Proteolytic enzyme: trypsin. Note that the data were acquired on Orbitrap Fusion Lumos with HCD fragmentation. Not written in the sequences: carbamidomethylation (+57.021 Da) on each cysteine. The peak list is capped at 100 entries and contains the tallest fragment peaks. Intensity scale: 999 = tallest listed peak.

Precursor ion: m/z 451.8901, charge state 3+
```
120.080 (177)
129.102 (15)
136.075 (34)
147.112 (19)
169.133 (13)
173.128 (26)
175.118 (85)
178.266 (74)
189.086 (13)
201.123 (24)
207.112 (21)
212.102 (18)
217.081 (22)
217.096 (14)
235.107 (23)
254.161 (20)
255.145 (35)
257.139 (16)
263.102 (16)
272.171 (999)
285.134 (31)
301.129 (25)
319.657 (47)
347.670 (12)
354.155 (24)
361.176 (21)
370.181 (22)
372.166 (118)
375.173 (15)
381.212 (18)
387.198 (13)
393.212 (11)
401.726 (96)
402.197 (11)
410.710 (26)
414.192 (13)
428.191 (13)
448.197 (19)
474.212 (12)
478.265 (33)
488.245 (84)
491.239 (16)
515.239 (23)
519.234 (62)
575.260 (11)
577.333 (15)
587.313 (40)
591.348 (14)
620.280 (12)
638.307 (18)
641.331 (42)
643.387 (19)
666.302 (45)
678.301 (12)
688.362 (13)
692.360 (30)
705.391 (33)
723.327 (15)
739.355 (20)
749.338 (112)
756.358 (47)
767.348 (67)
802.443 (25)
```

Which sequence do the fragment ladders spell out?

The uncharged mass of the precursor at m/z 451.8901 (3+) is 1352.648 Da.

y ions read from the C-terminal end; the starting point is water plus a proton (19.018):
y1 175.118: +156.100 = R
y2 272.171: +97.053 = P
y3 387.198: +115.027 = D
y4 488.245: +101.047 = T
y5 587.313: +99.068 = V
y6 688.362: +101.049 = T
MH+ minus the last y ion: 665.29 = a gap, left open

b ions read from the N-terminal end; the starting point is a proton (1.007):
b2 235.107: +234.100 = a gap consistent with A + Y, or F + S, or H + P
b3 372.166: +137.059 = H
b4 519.234: +147.068 = F
b5 666.302: +147.068 = F
b6 767.348: +101.046 = T

Partial sequence: (234.100 Da)HFFTVTDPR.

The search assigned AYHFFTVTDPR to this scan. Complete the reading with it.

AY accounts for the 234.100 gap (calc. 234.100).
The whole peptide comes to 1352.651 Da, against 1352.648 measured.

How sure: 99%
Ions assigned: [(175.118, "y1"), (272.171, "y2"), (387.198, "y3"), (488.245, "y4"), (587.313, "y5"), (688.362, "y6"), (235.107, "b2"), (372.166, "b3"), (519.234, "b4"), (666.302, "b5"), (767.348, "b6"), (254.161, "y2-18"), (255.145, "y2-17"), (217.096, "b2-18"), (354.155, "b3-18"), (749.338, "b6-18"), (375.173, "b6-18^2"), (207.112, "a2"), (491.239, "a4"), (638.307, "a5"), (739.355, "a6"), (173.128, "TV-28 internal"), (189.086, "TD-28 internal"), (201.123, "TV internal"), (217.081, "TD internal"), (257.139, "HF-28 internal"), (285.134, "HF internal"), (301.129, "YH internal"), (448.197, "YHF internal"), (120.080, "imm F"), (136.075, "imm Y")]